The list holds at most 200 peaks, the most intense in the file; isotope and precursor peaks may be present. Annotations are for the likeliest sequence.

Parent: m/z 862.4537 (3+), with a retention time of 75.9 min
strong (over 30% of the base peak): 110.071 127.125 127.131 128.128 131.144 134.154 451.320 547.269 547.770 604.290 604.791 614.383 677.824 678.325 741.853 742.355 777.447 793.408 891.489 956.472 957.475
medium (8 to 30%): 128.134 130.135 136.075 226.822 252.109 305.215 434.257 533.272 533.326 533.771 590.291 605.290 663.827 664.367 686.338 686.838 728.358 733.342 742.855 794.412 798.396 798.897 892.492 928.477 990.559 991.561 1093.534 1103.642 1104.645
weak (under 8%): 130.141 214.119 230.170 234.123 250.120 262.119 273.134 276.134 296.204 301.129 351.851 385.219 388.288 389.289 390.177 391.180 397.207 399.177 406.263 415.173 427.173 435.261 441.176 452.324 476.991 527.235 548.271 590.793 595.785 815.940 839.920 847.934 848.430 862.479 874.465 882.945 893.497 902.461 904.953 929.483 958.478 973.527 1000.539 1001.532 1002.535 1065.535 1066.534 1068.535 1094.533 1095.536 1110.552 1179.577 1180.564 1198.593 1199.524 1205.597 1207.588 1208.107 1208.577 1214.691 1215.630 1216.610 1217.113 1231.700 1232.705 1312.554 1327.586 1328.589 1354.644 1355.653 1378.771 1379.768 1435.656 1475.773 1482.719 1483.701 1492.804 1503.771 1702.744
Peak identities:
* 451.320 = y(1) +K[TMTpro]
* 614.383 = y(2) +Y
* 777.447 = y(3) +Y
* 891.489 = y(4) +N
* 990.559 = y(5) +V
* 1103.642 = y(6) +L
* 1231.700 = y(7) +Q
* 1378.771 = y(8) +F
* 1492.804 = y(9) +N
* 434.257 = b(1) +[TMTpro]-E
* 533.326 = b(2) +V
* 664.367 = b(3) +M
* 793.408 = b(4) +E
* 956.472 = b(5) +Y
* 1093.534 = b(6) +H
* 547.269 = b(6)^2
* 604.290 = b(7)^2 +N
* 1354.644 = b(8) +F
* 677.824 = b(8)^2
* 741.853 = b(9)^2 +Q
* 798.396 = b(10)^2 +L
* 847.934 = b(11)^2 +V
* 904.953 = b(12)^2 +N
* 874.465 = y(4)-NH3
* 973.527 = y(5)-NH3
* 1475.773 = y(9)-NH3
* 733.342 = b(9)-NH3^2
* 406.263 = a(1)
* 928.477 = a(5)
* 1065.535 = a(6)
* 214.119 = int VN
* 234.123 = int NF-CO
* 252.109 = int HN
* 262.119 = int NF
* 273.134 = int YH-CO
* 276.134 = int FQ
* 301.129 = int YH
* 390.177 = int NFQ
* 399.177 = int HNF
* 415.173 = int YHN
* 441.176 = int NYY
* 527.235 = int HNFQ
* 110.071 = imm H
* 136.075 = imm Y
* 305.215 = whole tag
* 127.125 = reporter ion
* 127.131 = reporter ion
* 128.128 = reporter ion
* 128.134 = reporter ion
* 130.135 = reporter ion
* 130.141 = reporter ion
* 131.144 = reporter ion
* 134.154 = reporter ion
* 391.180 = int NFQ isotope
* 435.261 = b(1) isotope
* 452.324 = y(1) isotope
* 547.770 = b(6)^2 isotope
* 548.271 = b(6)^2 2nd isotope
* 604.791 = b(7)^2 isotope
* 605.290 = b(7)^2 2nd isotope
* 678.325 = b(8)^2 isotope
* 742.355 = b(9)^2 isotope
* 742.855 = b(9)^2 2nd isotope
* 794.412 = b(4) isotope
* 798.897 = b(10)^2 isotope
* 892.492 = y(4) isotope
* 893.497 = y(4) 2nd isotope
* 929.483 = a(5) isotope
* 957.475 = b(5) isotope
* 958.478 = b(5) 2nd isotope
* 991.561 = y(5) isotope
* 1066.534 = a(6) isotope
* 1094.533 = b(6) isotope
* 1095.536 = b(6) 2nd isotope
* 1104.645 = y(6) isotope
* 1232.705 = y(7) isotope
* 1355.653 = b(8) isotope
* 1379.768 = y(8) isotope
Shortlist:
1) [TMTpro]-EVMEYHNFQLVNYYK[TMTpro] 0.99
Elemental formula: C108[13C]14H179N23[15N]4O32S
Mass error: +4.3 ppm
Order taken from the database: none

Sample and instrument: The protease used was trypsin. The data come from Orbitrap Fusion Lumos.